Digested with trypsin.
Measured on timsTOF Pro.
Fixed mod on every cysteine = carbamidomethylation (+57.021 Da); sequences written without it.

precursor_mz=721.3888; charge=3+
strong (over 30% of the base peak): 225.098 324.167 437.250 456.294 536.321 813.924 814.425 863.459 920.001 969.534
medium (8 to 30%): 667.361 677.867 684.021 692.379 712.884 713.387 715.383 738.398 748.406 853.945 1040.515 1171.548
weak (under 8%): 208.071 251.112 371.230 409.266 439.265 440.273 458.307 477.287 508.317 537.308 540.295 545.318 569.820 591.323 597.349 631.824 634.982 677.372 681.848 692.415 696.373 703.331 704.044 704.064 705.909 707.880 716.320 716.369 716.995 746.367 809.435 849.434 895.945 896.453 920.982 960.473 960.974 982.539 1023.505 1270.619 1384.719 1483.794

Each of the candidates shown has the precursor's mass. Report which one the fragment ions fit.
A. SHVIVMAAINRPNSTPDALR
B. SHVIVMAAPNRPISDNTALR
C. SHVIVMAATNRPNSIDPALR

Answer: C, SHVIVMAATNRPNSIDPALR.

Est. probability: 0.99
Ion assignments:
- b2, 225.098
- b3, 324.167
- b4, 437.250
- y4-NH3, 439.265
- y4, 456.294
- b5, 536.321
- y10++, 569.820
- b6, 667.361
- y12++, 677.372
- y19+++, 692.379
- y13++, 712.884
- y13++ 13C, 713.387
- p-H2O+++, 715.383
- b7, 738.398
- y14++, 748.406
- b8, 809.435
- y15++, 813.924
- y15++ 13C, 814.425
- b16++, 853.945
- y16++, 863.459
- y17++, 920.001
- y18++, 969.534
- y9, 982.539